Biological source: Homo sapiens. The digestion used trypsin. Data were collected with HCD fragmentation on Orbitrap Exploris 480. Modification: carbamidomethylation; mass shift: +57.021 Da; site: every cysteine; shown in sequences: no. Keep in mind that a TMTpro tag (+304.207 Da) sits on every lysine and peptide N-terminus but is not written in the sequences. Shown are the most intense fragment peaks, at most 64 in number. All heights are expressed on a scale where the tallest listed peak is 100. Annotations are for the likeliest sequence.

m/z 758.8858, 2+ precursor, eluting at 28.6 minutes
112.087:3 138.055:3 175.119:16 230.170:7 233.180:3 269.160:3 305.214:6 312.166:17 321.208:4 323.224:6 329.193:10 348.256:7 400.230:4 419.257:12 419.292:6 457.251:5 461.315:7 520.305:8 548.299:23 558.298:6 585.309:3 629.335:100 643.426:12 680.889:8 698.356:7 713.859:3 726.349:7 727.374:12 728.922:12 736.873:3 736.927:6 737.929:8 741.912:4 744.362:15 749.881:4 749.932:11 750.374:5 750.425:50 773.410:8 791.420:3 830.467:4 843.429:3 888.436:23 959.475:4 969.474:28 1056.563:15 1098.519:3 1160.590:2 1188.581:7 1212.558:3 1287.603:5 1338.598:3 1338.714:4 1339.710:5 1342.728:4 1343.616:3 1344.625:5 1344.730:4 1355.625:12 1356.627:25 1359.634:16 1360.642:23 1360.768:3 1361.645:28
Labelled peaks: 175.119 y1 +R, 329.193 y3 +PG, 400.230 y4 +A, 457.251 y5 +G, 558.298 y6 +T, 629.335 y7 +A, 744.362 y8 +N(deam), 969.474 y10 +PQ, 1098.519 y11 +E, 419.257 b1 +N, 548.299 b2 +E, 773.410 b4 +PQ, 888.436 b5 +N(deam), 959.475 b6 +A, 1188.581 b9 +TGA, 312.166 y3-NH3, 726.349 y8-H2O, 520.305 a2, 1160.590 a9, 749.881 parent-H2O^2, 750.374 parent-NH3^2, 112.087 R-NH3 immonium, 305.214 cleaved tag
Likeliest peptide: NEPQN(deam)ATGAPGR
Posterior probability: 99%
PTMs: deamidation on N5; Molecular formula: C56[13C]7H102N18[15N]2O23; Calculated mass: 1515.7602 Da; Precursor mass error: -2.1 ppm; Bonds covered: 9 of 11; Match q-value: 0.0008; Protein: Ras-related protein Rab-5C (RAB5C, P51148); Order not shown by the fragments: P3-Q4, P10-G11